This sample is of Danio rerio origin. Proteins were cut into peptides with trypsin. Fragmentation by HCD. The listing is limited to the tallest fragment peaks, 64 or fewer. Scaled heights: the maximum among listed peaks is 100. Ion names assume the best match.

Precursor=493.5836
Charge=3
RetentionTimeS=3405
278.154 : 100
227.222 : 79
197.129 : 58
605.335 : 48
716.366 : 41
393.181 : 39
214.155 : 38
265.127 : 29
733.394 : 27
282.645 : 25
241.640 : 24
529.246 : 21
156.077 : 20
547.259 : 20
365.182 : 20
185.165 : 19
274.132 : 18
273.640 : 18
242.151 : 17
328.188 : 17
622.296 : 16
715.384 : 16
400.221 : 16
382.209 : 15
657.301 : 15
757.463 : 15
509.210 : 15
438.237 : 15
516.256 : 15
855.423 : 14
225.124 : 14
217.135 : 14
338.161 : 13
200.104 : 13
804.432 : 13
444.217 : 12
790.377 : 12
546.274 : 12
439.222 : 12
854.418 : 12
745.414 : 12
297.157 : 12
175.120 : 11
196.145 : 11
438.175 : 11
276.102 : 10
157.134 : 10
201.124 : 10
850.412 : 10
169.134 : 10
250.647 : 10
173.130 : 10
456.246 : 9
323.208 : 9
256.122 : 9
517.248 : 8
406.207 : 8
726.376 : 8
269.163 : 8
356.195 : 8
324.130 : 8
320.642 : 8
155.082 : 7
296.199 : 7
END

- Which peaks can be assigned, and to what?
  278.154  y2 +MK
393.181  y3 +D
605.335  y5 +LV
733.394  y6 +Q
804.432  y7 +A
242.151  b2 +QI
400.221  b4 +GT
547.259  b5 +M[Oxidation]
715.384  y6-H2O
716.366  y6-NH3
225.124  b2-NH3
382.209  b4-H2O
529.246  b5-H2O
657.301  b6-H2O
214.155  a2
328.188  internal-LVD
456.246  internal-QLVD

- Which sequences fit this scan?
  QIGTM[Oxidation]QAQLVDMK (99%)